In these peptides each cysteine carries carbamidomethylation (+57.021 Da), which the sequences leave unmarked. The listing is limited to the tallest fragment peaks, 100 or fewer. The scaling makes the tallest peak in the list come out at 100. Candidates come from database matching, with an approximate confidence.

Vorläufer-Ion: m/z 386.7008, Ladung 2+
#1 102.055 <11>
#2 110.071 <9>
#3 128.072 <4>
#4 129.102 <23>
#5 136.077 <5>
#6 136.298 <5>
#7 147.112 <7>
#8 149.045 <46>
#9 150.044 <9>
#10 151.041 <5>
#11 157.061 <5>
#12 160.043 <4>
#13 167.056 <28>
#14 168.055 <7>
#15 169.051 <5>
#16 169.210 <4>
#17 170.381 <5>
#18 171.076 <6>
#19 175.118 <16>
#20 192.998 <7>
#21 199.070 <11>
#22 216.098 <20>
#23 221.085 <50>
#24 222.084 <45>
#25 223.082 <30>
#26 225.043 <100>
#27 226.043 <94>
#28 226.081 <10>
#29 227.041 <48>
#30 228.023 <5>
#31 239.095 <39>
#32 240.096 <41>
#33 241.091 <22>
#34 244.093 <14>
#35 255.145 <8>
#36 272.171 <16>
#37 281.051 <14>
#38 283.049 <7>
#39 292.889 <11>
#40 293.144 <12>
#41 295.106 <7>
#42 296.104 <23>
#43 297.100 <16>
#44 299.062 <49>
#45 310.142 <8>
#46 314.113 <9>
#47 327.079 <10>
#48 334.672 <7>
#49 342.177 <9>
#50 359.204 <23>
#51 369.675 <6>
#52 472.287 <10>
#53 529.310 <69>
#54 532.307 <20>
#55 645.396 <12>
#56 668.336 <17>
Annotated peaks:
y1 +R: 175.12
y2 +P: 272.17
y3 +S: 359.20
y4 +L: 472.29
y5 +G: 529.31
b2 +NE: 244.09
y2-17: 255.15
y3-17: 342.18
b2-18: 226.08
a2: 216.10
Imm-E: 102.06
Interpretation: NEGLSPR
Confidence: confident, 99%
Modified residues: none | Formula: C31H53N11O12 | Calculated monoisotopic mass: 771.3875 Da | Bonds covered: 5 of 6 | Organism: Vibrio cholerae | Residues whose order the peaks leave open: N1-E2

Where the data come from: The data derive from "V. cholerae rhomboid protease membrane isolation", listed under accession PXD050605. Species of origin: Vibrio cholerae O1 biovar El Tor str. N16961. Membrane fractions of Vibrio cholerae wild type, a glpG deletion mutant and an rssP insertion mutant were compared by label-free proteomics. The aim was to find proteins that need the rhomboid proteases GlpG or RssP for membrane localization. Experimental condition: strain: N16961; material: membrane fraction; fraction: gel band 10. The protease here was trypsin. Tandem mass spectra were obtained on Orbitrap Fusion Lumos.